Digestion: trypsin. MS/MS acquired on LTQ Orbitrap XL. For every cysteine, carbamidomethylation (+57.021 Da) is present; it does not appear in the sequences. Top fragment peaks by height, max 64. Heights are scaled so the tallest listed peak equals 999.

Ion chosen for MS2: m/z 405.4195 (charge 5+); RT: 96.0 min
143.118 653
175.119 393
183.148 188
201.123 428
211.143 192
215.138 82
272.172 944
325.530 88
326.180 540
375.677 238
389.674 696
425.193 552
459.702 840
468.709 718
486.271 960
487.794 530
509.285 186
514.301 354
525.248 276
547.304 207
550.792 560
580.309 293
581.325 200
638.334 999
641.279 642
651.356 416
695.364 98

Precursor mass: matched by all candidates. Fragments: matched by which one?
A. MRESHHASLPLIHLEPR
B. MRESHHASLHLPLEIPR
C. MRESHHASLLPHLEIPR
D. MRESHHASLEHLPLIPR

Answer: A
Matched b and y ions by option: 12 for A, 10 for B, 10 for C and 9 for D.

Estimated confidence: 0.99
Ion assignments: y1 175.119; internal-LP-28 183.148; internal-SL 201.123; internal-LP 211.143; y2 272.172; y8^3+ 325.530; y5^2+ 326.180; b6^2+ 389.674; b7^2+ 425.193; b8-18^2+ 459.702; b8^2+ 468.709; y8^2+ 487.794; y4 514.301; b9^2+ 525.248; b5 641.279; y5 651.356